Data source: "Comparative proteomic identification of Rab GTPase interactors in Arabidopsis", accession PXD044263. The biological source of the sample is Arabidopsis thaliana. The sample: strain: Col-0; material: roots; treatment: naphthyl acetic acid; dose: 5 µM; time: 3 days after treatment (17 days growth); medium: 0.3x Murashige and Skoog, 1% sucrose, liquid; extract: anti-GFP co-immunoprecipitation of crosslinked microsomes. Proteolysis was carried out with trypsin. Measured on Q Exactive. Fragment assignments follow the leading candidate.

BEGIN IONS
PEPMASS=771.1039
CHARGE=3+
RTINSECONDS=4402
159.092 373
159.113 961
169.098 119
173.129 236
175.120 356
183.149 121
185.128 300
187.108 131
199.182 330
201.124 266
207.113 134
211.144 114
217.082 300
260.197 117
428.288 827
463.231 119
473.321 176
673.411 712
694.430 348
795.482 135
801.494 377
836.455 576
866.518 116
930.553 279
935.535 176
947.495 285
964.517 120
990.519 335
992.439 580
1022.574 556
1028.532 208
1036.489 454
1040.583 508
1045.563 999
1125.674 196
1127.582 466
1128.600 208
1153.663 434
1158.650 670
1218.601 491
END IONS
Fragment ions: 175.12: b3-H2O(2+) | 473.32: y4 | 694.43: b6 | 795.48: b7 | 801.49: y7 | 866.52: b8 | 930.55: y8 | 935.54: b9-H2O | 964.52: y18-NH3(2+) | 1022.57: b10-H2O | 1028.53: y9-NH3 | 1040.58: b10 | 1045.56: y9 | 1125.67: a11 | 1153.66: b11 | 1158.65: y10
Best hit: RPLLVDTASSLLDEQSLAVRK
Confidence: highly likely, 90%
Runners-up: n/a
Modified residues: none; Theoretical neutral mass: 2310.2907 Da; Cleavages seen: 9 of 20; Residues whose order the peaks leave open: R1-D6, Q15-L17, A18-K21